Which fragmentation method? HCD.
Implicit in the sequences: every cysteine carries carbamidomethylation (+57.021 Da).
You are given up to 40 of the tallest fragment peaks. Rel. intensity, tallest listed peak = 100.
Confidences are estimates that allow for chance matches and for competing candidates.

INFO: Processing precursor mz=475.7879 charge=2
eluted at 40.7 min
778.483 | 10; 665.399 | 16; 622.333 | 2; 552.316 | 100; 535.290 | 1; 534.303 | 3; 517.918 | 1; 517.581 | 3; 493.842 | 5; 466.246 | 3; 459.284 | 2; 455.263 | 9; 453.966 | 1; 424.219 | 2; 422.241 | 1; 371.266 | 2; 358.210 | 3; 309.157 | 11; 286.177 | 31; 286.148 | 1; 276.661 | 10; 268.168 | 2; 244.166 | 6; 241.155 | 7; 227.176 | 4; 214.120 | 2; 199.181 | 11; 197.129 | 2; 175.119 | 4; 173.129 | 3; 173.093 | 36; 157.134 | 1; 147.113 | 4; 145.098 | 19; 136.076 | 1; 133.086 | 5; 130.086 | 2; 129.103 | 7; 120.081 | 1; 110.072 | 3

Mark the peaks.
[(129.103, "y1-H2O"), (130.086, "y1-NH3"), (145.098, "a2"), (147.113, "y1"), (173.093, "b2"), (199.181, "internal LL-CO"), (227.176, "internal LL"), (244.166, "y2"), (268.168, "b3-H2O"), (276.661, "y5 2+"), (286.177, "b3"), (309.157, "internal PPN"), (358.210, "y3"), (422.241, "internal LPPN"), (455.263, "y4"), (535.290, "y5-NH3"), (552.316, "y5"), (665.399, "y6"), (778.483, "y7")]

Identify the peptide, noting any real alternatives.
TALLPPNPK (confidence 99%)

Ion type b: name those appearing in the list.
b2 and b3.

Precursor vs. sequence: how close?
The theoretical value, m/z 475.7871, yields a relative error of +1.7 ppm.

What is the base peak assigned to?
The identity of the m/z 552.316 peak is y5: the last 5 residues (PPNPK), charge 1+.